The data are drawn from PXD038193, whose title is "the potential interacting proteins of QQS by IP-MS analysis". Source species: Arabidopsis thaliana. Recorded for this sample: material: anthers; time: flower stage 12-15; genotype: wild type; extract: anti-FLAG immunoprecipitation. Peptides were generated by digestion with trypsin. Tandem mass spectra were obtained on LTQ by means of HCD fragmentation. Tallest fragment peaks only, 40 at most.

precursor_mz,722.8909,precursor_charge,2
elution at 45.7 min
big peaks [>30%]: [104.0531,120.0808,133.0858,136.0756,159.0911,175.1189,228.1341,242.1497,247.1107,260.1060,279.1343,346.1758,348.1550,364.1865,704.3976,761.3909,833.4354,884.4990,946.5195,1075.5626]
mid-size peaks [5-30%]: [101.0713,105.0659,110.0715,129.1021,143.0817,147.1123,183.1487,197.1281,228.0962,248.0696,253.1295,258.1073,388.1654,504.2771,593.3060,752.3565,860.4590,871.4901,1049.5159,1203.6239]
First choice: AAVQELESLTLDR (fairly confident)
Molecular formula: C61H105N17O23
Calculated monoisotopic mass: 1443.7569 Da
Precursor mass error: +7.1 ppm
Bond coverage: 8 of 12
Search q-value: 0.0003
Observed mass: 1443.767 Da
Peaks accounted for: 1075.5626 y9, 833.4354 y7, 946.5195 y8, 175.1189 y1, 242.1497 b3, 704.3976 y6, 143.0817 b2, 504.2771 y4, 101.0713 imm(Q), 1203.6239 y10, 593.3060 y10-18^2